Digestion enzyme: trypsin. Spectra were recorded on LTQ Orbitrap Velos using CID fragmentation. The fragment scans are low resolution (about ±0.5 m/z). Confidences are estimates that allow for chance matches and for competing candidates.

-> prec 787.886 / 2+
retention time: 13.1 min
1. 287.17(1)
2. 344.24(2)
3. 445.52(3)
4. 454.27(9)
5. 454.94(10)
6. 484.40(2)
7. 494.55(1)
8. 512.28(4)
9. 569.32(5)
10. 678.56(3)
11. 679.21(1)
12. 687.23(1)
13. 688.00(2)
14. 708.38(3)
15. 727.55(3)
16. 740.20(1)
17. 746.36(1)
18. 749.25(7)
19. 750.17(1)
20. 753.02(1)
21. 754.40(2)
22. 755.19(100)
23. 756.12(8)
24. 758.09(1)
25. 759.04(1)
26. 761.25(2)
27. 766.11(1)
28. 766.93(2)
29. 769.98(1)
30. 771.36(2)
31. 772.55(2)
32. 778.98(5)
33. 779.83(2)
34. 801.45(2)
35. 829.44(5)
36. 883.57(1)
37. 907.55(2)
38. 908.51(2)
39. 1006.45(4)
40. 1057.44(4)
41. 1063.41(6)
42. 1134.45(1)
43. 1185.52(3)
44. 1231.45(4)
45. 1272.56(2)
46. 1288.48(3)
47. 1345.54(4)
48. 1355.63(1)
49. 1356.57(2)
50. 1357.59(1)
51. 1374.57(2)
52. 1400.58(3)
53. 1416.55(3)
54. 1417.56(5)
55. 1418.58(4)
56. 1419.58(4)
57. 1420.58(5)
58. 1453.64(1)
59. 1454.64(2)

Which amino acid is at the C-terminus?
R, arginine.

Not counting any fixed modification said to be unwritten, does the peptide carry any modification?
Yes, the peptide has a TMT 6/10/11-plex tag on the N-terminus and N-ethylmaleimide on C8.

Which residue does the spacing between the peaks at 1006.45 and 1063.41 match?
The gap comes to 56.96. The residue that fits is glycine (G), residue mass 57.02.

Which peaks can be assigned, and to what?
454.94 [y6++], 1006.45 [y7 +P], 1063.41 [y8 +G], 1231.45 [y10 +PA], 1288.48 [y11 +G], 287.17 [b1 +(tmt)-G], 344.24 [b2 +G], 512.28 [b4 +PA], 569.32 [b5 +G], 829.44 [b7 +PY], 1057.44 [b8 +C(nem)], 1185.52 [b9 +Q], 1272.56 [b10 +S], 1400.58 [b11 +Q], 484.40 [a4], 778.98 [p-H2O++]

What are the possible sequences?
(tmt)-GGPAGPYC(nem)QSQR
Chance of being right: 99%

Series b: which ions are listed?
b1, b2, b4, b5, b7, b8, b9, b10 and b11.

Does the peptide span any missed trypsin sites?
No site was missed.

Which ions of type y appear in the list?
y6, y7, y8, y10 and y11.